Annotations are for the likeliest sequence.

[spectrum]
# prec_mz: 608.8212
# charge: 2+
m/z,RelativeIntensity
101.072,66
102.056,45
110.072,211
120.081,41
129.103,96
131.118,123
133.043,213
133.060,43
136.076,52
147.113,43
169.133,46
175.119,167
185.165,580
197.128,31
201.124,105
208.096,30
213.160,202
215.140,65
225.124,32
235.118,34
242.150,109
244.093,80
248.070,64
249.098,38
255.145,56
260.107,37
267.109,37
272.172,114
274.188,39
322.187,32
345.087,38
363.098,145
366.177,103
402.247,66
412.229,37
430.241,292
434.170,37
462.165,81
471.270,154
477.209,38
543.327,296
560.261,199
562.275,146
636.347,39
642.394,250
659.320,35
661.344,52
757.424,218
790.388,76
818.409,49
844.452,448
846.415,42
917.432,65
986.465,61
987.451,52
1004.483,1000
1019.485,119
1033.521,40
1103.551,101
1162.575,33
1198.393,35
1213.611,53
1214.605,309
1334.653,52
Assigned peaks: 175.119 y1, 272.172 y2, 430.241 y4, 543.327 y5, 642.394 y6, 757.424 y7, 844.452 y8, 1004.483 y9, 1103.551 y10, 213.160 b2, 255.145 y2-NH3, 412.229 y4-H2O, 986.465 y9-H2O, 987.451 y9-NH3, 185.165 a2, 248.070 internal C[Carbamidomethyl]S, 260.107 internal VC[Carbamidomethyl], 345.087 internal C[Carbamidomethyl]SD-H2O, 363.098 internal C[Carbamidomethyl]SD, 462.165 internal VC[Carbamidomethyl]SD, 133.043 imm C(cam)
Peptide call: IVC[Carbamidomethyl]SDVIGTPR, near certain, 99%
Modified residues: carbamidomethylation on C3
Calculated mass: 1215.6282 Da
Precursor mass error: -0.3 ppm
Backbone bonds with an ion: 9 of 10
Taxon: Trypanosoma brucei
Neutral mass: 1215.628 Da

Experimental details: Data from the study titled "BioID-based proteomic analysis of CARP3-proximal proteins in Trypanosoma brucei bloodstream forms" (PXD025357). Sample species: Trypanosoma brucei. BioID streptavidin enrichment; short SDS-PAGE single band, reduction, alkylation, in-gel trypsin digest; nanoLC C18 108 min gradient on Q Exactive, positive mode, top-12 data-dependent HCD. Experimental condition: material: cells; time: bloodstream form. Proteolytic enzyme: trypsin. The measurements were made on Q Exactive. Processing: isotope clusters collapsed and converted to charge 1; other peaks left as measured.